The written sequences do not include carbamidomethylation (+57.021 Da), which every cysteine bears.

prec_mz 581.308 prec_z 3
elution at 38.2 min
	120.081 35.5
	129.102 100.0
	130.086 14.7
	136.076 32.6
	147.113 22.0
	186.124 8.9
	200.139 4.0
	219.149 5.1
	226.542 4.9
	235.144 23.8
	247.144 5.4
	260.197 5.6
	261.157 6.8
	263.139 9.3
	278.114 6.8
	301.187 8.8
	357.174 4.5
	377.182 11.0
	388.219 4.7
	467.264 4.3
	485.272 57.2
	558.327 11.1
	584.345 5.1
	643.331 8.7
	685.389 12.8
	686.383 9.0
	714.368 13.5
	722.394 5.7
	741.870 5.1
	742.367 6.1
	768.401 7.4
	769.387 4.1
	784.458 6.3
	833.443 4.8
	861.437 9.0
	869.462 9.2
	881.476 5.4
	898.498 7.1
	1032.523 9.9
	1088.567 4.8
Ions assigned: 120.081 imm(F); 129.102 y1-H2O; 130.086 y1-NH3; 147.113 y1; 260.197 y2; 643.331 b6; 714.368 b7; 741.870 b13^2+; 742.367 b13^2+ 13C; 768.401 y6; 833.443 a8; 861.437 b8; 1088.567 b10
Candidate: RPFANGAFLNHQEIK, very strong, 99%
Modified residues: none
Elemental formula: C79H120N24O21
Share of listed intensity explained: 46%
Bonds covered: 7 of 14
Source protein: ATPase component of uncharacterized ABC-type transporter (Ferpe_0005, H9U9H5)
Organism: Fervidobacterium pennivorans
Neutral mass: 1740.902 Da
Stretches of unproven order: R1-G6, H11-E13
Likely co-fragmented peptide: VYNVTVPPSGK/2 at m/z 580.82, with 263.139 b2; 377.182 b3; 388.219 y4; 485.272 y5; 685.389 y7; 784.458 y8; 898.498 y9

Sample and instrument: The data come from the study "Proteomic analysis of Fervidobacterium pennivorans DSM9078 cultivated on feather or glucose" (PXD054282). The sample was taken from Fervidobacterium pennivorans DSM 9078. Sample conditions: strain: DSM 9078; genome: CP003260. Proteolytic enzyme: trypsin. Note that the instrument was Orbitrap Exploris 480.